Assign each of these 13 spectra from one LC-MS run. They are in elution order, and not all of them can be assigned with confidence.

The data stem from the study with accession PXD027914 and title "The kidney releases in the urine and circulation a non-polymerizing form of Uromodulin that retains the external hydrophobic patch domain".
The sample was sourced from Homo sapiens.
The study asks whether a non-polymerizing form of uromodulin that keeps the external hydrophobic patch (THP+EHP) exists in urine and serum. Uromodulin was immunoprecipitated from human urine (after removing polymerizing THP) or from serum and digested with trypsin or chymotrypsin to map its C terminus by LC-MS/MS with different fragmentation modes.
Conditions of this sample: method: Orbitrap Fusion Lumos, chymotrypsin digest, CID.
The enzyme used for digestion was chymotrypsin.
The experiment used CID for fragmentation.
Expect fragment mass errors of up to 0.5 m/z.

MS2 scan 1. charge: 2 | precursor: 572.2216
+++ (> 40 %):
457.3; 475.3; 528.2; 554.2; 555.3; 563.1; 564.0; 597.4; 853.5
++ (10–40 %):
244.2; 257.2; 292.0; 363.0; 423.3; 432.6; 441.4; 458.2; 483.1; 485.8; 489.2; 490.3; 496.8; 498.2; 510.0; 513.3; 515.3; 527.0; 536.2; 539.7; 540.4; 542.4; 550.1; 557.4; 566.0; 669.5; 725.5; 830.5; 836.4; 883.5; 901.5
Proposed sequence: no reliable match
Neutral mass: 1142.429 Da

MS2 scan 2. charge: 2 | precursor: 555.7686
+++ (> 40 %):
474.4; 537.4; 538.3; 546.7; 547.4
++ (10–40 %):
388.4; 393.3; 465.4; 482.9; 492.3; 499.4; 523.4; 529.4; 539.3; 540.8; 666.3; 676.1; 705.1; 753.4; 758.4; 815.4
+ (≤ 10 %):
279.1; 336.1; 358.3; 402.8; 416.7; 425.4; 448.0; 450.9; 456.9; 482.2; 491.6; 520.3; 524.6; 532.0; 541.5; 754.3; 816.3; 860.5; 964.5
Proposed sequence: GSGRSSSRGPY (confident)
Calculated monoisotopic mass: 1109.5214 Da; Share of listed intensity explained: 38%; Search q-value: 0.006; Neutral mass: 1109.523 Da
Explained peaks:
mz,ion
279.1,y2
336.1,y3
358.3,b4
388.4,b8^2
416.7,b9^2
465.4,b10^2
474.4,y4-H2O
492.3,y4
546.7,precursor-H2O^2
666.3,y6
753.4,y7
754.3,y7 13C
758.4,b8-NH3
815.4,b9-NH3
816.3,b9-NH3 13C

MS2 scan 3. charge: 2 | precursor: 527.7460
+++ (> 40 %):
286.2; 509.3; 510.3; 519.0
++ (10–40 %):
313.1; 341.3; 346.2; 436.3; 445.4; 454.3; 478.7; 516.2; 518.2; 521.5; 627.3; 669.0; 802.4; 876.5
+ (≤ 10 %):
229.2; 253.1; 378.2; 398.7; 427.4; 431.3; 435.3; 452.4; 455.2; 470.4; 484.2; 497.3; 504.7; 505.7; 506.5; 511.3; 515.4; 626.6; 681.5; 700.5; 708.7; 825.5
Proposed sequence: unidentified
Neutral mass: 1053.477 Da

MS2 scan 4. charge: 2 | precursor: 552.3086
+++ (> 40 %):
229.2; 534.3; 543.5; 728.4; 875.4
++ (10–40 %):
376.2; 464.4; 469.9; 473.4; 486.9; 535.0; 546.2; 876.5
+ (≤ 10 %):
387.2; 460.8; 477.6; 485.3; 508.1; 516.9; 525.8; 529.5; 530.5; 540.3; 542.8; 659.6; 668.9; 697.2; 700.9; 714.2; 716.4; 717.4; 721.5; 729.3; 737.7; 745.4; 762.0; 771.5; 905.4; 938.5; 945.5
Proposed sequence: ASTKGPSVFPL (confident)
Calculated monoisotopic mass: 1102.6023 Da; Share of listed intensity explained: 59%; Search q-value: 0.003; Neutral mass: 1102.603 Da
Explained peaks:
mz,ion
229.2,y2
376.2,y3
464.4,y9-H2O^2
473.4,y9^2
486.9,b10^2
516.9,y10^2
543.5,precursor-H2O^2
716.4,y7
717.4,y7 13C
728.4,b8
729.3,b8 13C
875.4,b9
876.5,b9 13C
945.5,y9

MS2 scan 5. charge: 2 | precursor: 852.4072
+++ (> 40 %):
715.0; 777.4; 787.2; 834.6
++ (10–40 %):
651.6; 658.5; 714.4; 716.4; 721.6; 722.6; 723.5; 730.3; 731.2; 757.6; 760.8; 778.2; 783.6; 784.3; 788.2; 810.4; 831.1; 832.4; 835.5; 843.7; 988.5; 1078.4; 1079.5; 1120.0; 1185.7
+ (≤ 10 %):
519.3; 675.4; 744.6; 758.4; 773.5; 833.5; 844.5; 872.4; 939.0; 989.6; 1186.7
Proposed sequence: TDGDPTEGVTDRSQIL (confident)
Calculated monoisotopic mass: 1702.8010 Da; Share of listed intensity explained: 25%; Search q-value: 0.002; Neutral mass: 1702.800 Da
Explained peaks:
mz,ion
658.5,y12^2
714.4,y6-NH3
744.6,y14^2
787.2,b15^2
832.4,y7
833.5,y7 13C
843.7,precursor-H2O^2
872.4,b9
988.5,y9
989.6,y9 13C

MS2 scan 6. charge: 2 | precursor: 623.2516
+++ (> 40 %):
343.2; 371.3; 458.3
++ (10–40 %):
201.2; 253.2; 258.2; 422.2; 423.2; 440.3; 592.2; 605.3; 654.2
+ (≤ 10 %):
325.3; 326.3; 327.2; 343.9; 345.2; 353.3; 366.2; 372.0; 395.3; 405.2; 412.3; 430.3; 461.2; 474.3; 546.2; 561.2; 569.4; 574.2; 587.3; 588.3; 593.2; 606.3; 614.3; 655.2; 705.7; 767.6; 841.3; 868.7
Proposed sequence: TIMDMPC[+57.0215]GGTY (tentative)
Neutral mass: 1244.489 Da
Explained peaks:
mz,ion
461.2,b4
574.2,b5-H2O
592.2,b5
593.2,b5 13C
614.3,precursor-H2O^2
654.2,y6
655.2,y6 13C

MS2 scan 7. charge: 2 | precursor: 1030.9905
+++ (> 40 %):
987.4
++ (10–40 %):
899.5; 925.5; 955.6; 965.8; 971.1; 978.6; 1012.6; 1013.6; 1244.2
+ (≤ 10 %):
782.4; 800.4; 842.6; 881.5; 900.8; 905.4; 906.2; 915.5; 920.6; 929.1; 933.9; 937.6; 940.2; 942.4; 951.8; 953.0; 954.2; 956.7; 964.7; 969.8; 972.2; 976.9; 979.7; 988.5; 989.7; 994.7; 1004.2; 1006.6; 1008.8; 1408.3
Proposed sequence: no confident match
Neutral mass: 2059.966 Da

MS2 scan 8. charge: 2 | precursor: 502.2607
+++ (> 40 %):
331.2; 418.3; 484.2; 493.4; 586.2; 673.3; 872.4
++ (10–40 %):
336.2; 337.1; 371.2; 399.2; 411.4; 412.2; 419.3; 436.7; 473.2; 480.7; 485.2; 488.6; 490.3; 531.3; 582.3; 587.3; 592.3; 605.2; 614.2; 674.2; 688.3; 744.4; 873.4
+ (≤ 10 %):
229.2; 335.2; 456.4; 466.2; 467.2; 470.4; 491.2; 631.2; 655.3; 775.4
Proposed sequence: DLPM[+15.9949]LSAGAL (confident)
Calculated monoisotopic mass: 1002.5056 Da; Share of listed intensity explained: 64%; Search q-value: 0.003; Neutral mass: 1002.507 Da
Explained peaks:
mz,ion
229.2,b2
331.2,y4
418.3,y5
419.3,y5 13C
473.2,b4
493.4,precursor-H2O^2
531.3,y6
586.2,b5
587.3,b5 13C
655.3,b6-H2O
673.3,b6
674.2,b6 13C
744.4,b7
775.4,y8
872.4,b9
873.4,b9 13C

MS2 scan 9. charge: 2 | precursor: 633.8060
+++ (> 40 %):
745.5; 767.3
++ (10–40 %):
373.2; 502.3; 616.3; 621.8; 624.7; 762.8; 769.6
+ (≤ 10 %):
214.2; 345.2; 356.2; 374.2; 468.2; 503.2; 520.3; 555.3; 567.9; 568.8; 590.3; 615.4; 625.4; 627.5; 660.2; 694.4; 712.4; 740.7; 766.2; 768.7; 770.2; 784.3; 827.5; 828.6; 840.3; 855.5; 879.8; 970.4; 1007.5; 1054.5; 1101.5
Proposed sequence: LDVVQSNVDMF (fairly confident)
Calculated monoisotopic mass: 1265.5962 Da; Share of listed intensity explained: 12%; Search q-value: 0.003; Neutral mass: 1265.597 Da
Explained peaks:
mz,ion
555.3,b5
624.7,precursor-H2O^2
694.4,y6-H2O
712.4,y6
827.5,a8
840.3,y7
855.5,b8
970.4,b9
1101.5,b10

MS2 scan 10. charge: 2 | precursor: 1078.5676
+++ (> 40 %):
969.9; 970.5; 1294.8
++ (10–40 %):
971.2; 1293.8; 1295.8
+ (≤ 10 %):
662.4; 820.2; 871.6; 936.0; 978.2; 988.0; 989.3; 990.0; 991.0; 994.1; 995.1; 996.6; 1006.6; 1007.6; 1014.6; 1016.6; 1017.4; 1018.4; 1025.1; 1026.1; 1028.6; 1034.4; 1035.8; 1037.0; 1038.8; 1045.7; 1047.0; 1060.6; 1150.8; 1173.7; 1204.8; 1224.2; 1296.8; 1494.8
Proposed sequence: QPRTPKPGSGSESGKERRTT (doubtful); or VTDVPDDIQPITSLPGVARY (doubtful)
Neutral mass: 2155.121 Da
Explained peaks under the best match:
mz,ion
662.4,y5
1006.6,b10
1007.6,b10 13C
1014.6,y19^2
1045.7,y9-H2O
1150.8,y10
1204.8,b12-H2O
1294.8,y12
1295.8,y12 13C
1494.8,b15

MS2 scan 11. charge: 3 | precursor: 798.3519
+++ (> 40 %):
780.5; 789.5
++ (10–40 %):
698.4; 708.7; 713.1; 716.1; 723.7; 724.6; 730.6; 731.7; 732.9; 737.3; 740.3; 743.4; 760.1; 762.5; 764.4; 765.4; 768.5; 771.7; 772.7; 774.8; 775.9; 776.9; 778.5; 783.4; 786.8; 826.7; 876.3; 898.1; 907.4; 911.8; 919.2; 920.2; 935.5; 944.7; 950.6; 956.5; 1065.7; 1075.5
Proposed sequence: unassigned
Neutral mass: 2392.034 Da

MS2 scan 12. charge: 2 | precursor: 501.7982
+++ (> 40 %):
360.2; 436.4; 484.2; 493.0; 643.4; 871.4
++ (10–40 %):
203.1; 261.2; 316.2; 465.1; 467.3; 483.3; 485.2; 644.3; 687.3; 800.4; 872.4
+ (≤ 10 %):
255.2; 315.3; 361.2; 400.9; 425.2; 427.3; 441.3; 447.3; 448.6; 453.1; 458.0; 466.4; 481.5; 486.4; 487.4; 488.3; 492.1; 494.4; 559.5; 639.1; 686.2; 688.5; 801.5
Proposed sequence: FLVPTEIAL (fairly confident)
Calculated monoisotopic mass: 1001.5797 Da; Share of listed intensity explained: 61%; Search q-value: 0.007; Neutral mass: 1001.582 Da
Explained peaks:
mz,ion
203.1,y2
261.2,b2
316.2,y3
360.2,b3
361.2,b3 13C
427.3,y4-H2O
493.0,precursor-H2O^2
643.4,y6
644.3,y6 13C
687.3,b6
800.4,b7
801.5,b7 13C
871.4,b8
872.4,b8 13C

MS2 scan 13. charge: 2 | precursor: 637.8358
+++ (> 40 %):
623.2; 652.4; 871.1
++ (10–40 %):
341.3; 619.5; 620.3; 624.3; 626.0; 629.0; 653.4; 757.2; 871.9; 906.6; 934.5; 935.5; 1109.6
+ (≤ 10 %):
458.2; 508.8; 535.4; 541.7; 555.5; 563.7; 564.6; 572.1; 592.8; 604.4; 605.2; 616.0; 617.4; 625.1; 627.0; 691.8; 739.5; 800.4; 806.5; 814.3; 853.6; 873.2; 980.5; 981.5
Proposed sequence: NLLPDVSLQEF (fairly confident)
Calculated monoisotopic mass: 1273.6554 Da; Share of listed intensity explained: 57%; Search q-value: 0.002; Neutral mass: 1273.657 Da
Explained peaks:
mz,ion
341.3,b3
535.4,b5-H2O
605.2,y5-H2O
623.2,y5
624.3,y5 13C
629.0,precursor-H2O^2
652.4,b6
653.4,b6 13C
739.5,b7
934.5,y8
935.5,y8 13C
980.5,b9
981.5,b9 13C
1109.6,b10